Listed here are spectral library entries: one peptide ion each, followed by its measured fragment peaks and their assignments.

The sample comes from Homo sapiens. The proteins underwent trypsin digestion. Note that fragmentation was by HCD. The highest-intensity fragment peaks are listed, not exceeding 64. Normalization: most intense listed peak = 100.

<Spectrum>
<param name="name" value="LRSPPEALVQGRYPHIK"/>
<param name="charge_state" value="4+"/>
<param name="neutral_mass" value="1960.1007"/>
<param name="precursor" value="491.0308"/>
<mz_array>110.07 120.08 129.10 130.09 136.08 137.12 147.11 157.10 157.13 159.06 177.10 185.13 185.16 199.19 199.20 213.64 227.10 227.64 235.12 253.16 260.20 262.17 270.19 276.17 313.20 329.23 357.22 369.19 376.21 402.94 405.72 419.72 424.26 454.28 462.26 476.26 494.31 497.78 499.78 511.78 549.31 557.32 567.29 605.85 641.37 652.37 680.37 696.89 705.89 723.41 736.41 739.36 751.41 754.42 788.44 838.43 864.49 870.49 911.47 951.51 975.46 998.55 1022.55 1097.62</mz_array>
<intensity_array>11 14 10 5 7 15 9 3 8 16 6 7 6 4 5 100 5 14 5 9 11 9 8 6 10 6 29 8 3 5 8 9 8 8 5 6 4 6 9 10 25 5 5 17 26 7 26 10 9 3 5 4 20 5 5 8 4 10 6 7 7 12 5 5</intensity_array>
<ion>"H immonium" "" "y1-H2O" "y1-NH3" "Y immonium" "" "y1" "" "internal-AL-CO" "" "" "internal-AL" "" "" "" "" "internal-PE" "b4 2+" "internal-PH" "b2-NH3" "y2" "" "b2" "b5 2+" "" "a3" "b3" "" "b7 2+" "" "" "" "" "b4" "" "" "y4" "" "y8 2+" "" "y9 2+" "" "" "y10 2+" "y11 2+" "a6" "b6" "y12-H2O 2+" "y12 2+" "a7" "" "" "b7" "y13 2+" "" "" "b8" "y7" "" "" "" "y8" "" "y9"</ion>
</Spectrum>
P(correct): 99%

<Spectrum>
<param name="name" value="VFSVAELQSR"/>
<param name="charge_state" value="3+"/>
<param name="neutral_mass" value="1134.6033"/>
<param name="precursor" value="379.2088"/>
<mz_array>120.08 130.05 158.09 159.11 171.11 173.09 175.12 186.60 187.09 187.11 195.61 197.13 201.09 203.13 219.15 225.12 235.11 242.15 243.64 245.12 247.14 252.15 252.65 258.15 262.15 300.16 316.17 334.18 339.20 353.19 355.17 357.21 369.18 372.20 373.18 377.22 387.20 387.24 390.21 399.23 405.21 405.26 406.21 415.24 433.25 468.25 476.29 486.27 503.22 503.29 504.29 516.25 534.26 588.31 597.30 605.33 614.33 615.32 632.34 633.33 685.36 703.37 749.24 802.44</mz_array>
<intensity_array>14 4 2 15 2 1 10 3 2 6 2 6 7 2 19 4 2 2 2 3 12 13 2 5 44 5 22 12 2 1 4 3 8 8 21 2 5 3 100 1 7 3 1 18 6 12 5 13 2 52 16 5 5 3 4 3 15 14 20 17 4 26 3 2</intensity_array>
<ion>"F immonium" "" "y1-NH3" "internal-SV-CO" "internal-VA" "internal-AE-CO" "y1" "y3-H2O 2+" "y3-NH3 2+" "internal-SV" "y3 2+" "" "internal-AE" "" "a2" "" "internal-FS" "internal-LQ" "y4-NH3 2+" "y2-NH3" "b2" "y4 2+" "" "internal-SVA" "y2" "internal-VAE" "b3-H2O" "b3" "" "" "" "" "" "y3-H2O" "y3-NH3" "" "" "" "y3" "" "" "" "" "b4-H2O" "b4" "" "" "b5-H2O" "" "y4" "" "" "" "" "" "a6" "y5-H2O" "b6-H2O" "y5" "b6" "y6-H2O" "y6" "" "y7"</ion>
</Spectrum>
P(correct): 99%